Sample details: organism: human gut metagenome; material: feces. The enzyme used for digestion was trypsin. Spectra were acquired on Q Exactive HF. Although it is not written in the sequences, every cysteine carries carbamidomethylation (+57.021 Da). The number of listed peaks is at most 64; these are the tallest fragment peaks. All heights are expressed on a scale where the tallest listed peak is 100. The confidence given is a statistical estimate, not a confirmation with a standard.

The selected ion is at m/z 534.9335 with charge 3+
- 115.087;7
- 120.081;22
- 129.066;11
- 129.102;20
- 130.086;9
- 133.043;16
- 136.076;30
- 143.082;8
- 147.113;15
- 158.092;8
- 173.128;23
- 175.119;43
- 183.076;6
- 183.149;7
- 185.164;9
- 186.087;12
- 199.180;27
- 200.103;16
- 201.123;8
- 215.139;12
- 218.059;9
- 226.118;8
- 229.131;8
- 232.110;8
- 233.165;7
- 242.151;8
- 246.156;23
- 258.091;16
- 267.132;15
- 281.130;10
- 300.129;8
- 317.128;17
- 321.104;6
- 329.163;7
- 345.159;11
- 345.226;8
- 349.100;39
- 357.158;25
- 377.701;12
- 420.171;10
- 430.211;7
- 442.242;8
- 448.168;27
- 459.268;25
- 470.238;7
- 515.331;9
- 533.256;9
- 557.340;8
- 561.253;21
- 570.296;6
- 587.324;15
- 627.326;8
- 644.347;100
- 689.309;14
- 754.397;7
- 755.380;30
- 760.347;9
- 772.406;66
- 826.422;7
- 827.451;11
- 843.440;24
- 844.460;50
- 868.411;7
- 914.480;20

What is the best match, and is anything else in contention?
MGCVIQAAQGQNVAR - 99%

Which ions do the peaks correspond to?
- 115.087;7 AA-CO internal
- 120.081;22 ?
- 129.066;11 ?
- 129.102;20 ?
- 130.086;9 ?
- 133.043;16 immonium C(cam)
- 136.076;30 ?
- 143.082;8 AA internal
- 147.113;15 ?
- 158.092;8 y1-NH3+
- 173.128;23 ?
- 175.119;43 y1+
- 183.076;6 ?
- 183.149;7 ?
- 185.164;9 ?
- 186.087;12 QG internal
- 199.180;27 ?
- 200.103;16 QA internal
- 201.123;8 ?
- 215.139;12 ?
- 218.059;9 GC internal
- 226.118;8 ?
- 229.131;8 y2-NH3+
- 232.110;8 ?
- 233.165;7 ?
- 242.151;8 IQ internal
- 246.156;23 y2+
- 258.091;16 ?
- 267.132;15 ?
- 281.130;10 ?
- 300.129;8 GQN internal
- 317.128;17 GCV internal
- 321.104;6 a3+
- 329.163;7 ?
- 345.159;11 ?
- 345.226;8 y3+
- 349.100;39 b3+
- 357.158;25 ?
- 377.701;12 ?
- 420.171;10 a4+
- 430.211;7 GCVI internal
- 442.242;8 y4-NH3+
- 448.168;27 b4+
- 459.268;25 y4+
- 470.238;7 ?
- 515.331;9 ?
- 533.256;9 a5+
- 557.340;8 ?
- 561.253;21 b5+
- 570.296;6 y5-NH3+
- 587.324;15 y5+
- 627.326;8 y6-NH3+
- 644.347;100 y6+
- 689.309;14 b6+
- 754.397;7 ?
- 755.380;30 y7-NH3+
- 760.347;9 b7+
- 772.406;66 y7+
- 826.422;7 y8-NH3+
- 827.451;11 ?
- 843.440;24 y8+
- 844.460;50 ?
- 868.411;7 ?
- 914.480;20 y9+